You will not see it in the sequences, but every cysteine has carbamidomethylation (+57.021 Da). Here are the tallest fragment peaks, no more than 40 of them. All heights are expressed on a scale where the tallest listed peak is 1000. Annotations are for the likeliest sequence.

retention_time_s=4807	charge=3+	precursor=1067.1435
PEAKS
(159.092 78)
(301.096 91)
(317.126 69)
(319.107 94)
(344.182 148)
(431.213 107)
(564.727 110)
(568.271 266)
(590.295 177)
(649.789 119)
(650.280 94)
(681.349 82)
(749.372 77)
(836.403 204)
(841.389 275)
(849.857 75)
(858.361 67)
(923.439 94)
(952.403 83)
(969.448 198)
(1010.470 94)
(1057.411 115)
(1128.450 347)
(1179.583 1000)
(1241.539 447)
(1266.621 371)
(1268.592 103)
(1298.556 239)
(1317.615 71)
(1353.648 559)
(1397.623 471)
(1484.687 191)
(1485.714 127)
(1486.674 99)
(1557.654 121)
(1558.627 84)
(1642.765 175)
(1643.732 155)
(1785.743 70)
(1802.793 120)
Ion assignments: y3+ 344.182; y4+ 431.213; y5+ 568.271; y6+ 681.349; y7+ 841.389; y8+ 969.448; y10+ 1179.583; y10++ 590.295; y11+ 1266.621; y12+ 1353.648; y13+ 1484.687; y15+ 1642.765; y16+ 1802.793; b9+ 1057.411; b10+ 1128.450; b10++ 564.727; b11+ 1241.539; b12+ 1298.556; b12++ 649.789; b13+ 1397.623; b14+ 1557.654; b16++ 858.361; y16-NH3+ 1785.743; b16-NH3++ 849.857; CGT-H2O internal 301.096; GVC internal 317.126; CGT internal 319.107; PLQCIH internal 749.372; imm. W 159.092
Call: GWDAHTTCQALGVCGTMSSPLQCIHSPDL
Estimated probability: 99%
Could also be: none close
Mods: only the fixed ones; Chemical formula: C133H207N39O45S4; Calculated monoisotopic mass: 3198.3991 Da; Share of listed intensity explained: 84%; Bond coverage: 16 of 28; Source protein: Pulmonary surfactant-associated protein B (SFTPB, P07988); Residues: 353-381; Taxon: Homo sapiens; Measured neutral mass: 3198.409 Da

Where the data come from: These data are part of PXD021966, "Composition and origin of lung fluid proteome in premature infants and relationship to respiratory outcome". The specimen is from Homo sapiens. Sample conditions: material: tracheal aspirate; clinical group: intubated premature infant with lung injury. Proteins were proteolysed with trypsin. Measured on Q Exactive (HCD).